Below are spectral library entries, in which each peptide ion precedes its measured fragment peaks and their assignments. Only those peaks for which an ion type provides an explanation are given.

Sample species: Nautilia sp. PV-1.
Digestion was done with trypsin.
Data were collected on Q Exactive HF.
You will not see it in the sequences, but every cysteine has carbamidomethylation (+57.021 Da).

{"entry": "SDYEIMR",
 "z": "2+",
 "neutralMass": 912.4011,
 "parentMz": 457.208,
 "peaks": [[102.0553,4.7,"imm(E)"],[104.0531,4.2,"imm(M)"],[136.0755,100.0,"imm(Y)"],[158.0919,6.6,"y1-NH3"],[175.0712,27.9,"a2"],[175.1188,41.8,"y1"],[203.0658,23.1,"b2"],[215.1390,3.3,"EI-CO internal"],[217.1365,5.0,"IM-CO internal"],[243.1338,2.0,"EI internal"],[245.1315,3.6,"IM internal"],[251.1022,9.6,"DY-CO internal"],[265.1180,13.4,"YE-CO internal"],[279.0976,1.6,"DY internal"],[289.1325,16.7,"y2-NH3"],[293.1126,17.8,"YE internal"],[306.1590,19.0,"y2"],[348.1187,1.5,"b3-H2O"],[366.1297,1.5,"b3"],[402.2165,4.2,"y3-NH3"],[406.1963,3.8,"YEI internal"],[419.2429,62.4,"y3"],[495.1702,1.4,"b4"],[530.2753,11.1,"y4-H2O"],[548.2850,67.1,"y4"],[694.3207,2.0,"y5-NH3"],[711.3477,77.5,"y5"],[808.3613,1.4,"y6-H2O"],[826.3743,13.3,"y6"]]}
Reliability: 99%